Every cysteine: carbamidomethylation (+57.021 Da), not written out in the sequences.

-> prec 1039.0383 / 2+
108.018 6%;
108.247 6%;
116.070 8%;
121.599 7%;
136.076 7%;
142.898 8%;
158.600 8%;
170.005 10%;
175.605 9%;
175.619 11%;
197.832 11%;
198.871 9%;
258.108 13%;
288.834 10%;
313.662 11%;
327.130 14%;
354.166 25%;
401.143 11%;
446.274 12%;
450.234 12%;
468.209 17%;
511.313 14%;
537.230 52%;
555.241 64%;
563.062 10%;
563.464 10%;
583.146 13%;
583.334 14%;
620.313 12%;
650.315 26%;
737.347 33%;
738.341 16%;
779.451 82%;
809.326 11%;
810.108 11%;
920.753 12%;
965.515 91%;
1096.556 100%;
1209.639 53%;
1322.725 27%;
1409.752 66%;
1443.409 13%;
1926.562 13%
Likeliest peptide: [Glu->pyro-Glu]-EIENSLSLLMGEPVHSIAR
ID confidence: more likely than not
Observed mass: 2076.062 Da
Assignments:
1096.56  y_10+
965.52  y_9+
779.45  y_7+
1409.75  y_13+
555.24  b_5+
1209.64  y_11+
537.23  b_5-H2O+
737.35  b_7-H2O+
1322.73  y_12+
650.32  b_6-H2O+
354.17  b_3+
468.21  b_4+
583.33  y_5+
446.27  y_4+

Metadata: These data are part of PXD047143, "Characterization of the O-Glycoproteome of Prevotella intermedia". The specimen is from Prevotella intermedia ATCC 25611 = DSM 20706. Proteolysis: trypsin. The instrument in this experiment was Orbitrap Fusion Lumos.